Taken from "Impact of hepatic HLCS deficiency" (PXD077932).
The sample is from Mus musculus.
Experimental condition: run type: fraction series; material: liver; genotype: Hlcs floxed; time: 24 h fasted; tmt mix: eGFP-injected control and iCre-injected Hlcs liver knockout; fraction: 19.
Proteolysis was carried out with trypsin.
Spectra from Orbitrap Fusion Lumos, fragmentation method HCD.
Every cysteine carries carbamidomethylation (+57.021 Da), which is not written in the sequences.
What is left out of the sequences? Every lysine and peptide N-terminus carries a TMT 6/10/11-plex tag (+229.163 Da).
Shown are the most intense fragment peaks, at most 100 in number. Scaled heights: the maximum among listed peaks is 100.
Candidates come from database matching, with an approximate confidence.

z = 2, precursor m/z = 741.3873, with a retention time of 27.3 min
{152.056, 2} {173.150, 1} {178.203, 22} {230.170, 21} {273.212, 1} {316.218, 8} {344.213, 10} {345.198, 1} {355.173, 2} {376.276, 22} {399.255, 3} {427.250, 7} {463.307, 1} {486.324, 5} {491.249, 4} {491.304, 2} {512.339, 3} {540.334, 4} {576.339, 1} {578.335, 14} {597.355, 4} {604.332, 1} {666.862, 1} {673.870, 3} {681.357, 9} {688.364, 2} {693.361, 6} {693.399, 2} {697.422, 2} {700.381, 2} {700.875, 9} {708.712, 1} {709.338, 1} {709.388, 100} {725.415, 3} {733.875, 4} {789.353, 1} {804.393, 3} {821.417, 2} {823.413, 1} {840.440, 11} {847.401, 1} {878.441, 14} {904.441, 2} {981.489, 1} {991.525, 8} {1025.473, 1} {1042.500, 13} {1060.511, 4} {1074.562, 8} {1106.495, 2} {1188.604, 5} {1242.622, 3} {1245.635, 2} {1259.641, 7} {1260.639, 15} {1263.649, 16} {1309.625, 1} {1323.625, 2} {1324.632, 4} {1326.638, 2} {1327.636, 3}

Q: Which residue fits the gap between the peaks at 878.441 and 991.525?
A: The residue matching the gap of 113.084 is leucine or isoleucine (L/I), residue mass 113.084.

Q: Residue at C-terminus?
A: K (lysine).

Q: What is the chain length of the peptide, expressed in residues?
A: It contains 9 residues.

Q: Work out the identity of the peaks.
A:
230.170,tag ion
316.218,a1
344.213,b1
376.276,y1
427.250,b2-64
491.249,b2
491.304,y2
540.334,b3-64
576.339,a3
578.335,y3
597.355,b4-64
604.332,b3
693.361,y4
709.388,p-64(2+)
725.415,b5-64
804.393,y5-17
821.417,y5
840.440,b6-64
878.441,y6
904.441,b6
991.525,y7
1042.500,b8-64
1074.562,y8-64
1106.495,b8

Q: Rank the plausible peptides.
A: NM(ox)IGQDSDK
Posterior probability: 0.99
Other candidates: n/a

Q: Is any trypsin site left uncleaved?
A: None.

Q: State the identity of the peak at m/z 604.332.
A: The peak at m/z 604.332 is the ion b3, which here means the first 3 residues (NMI), charge 1+.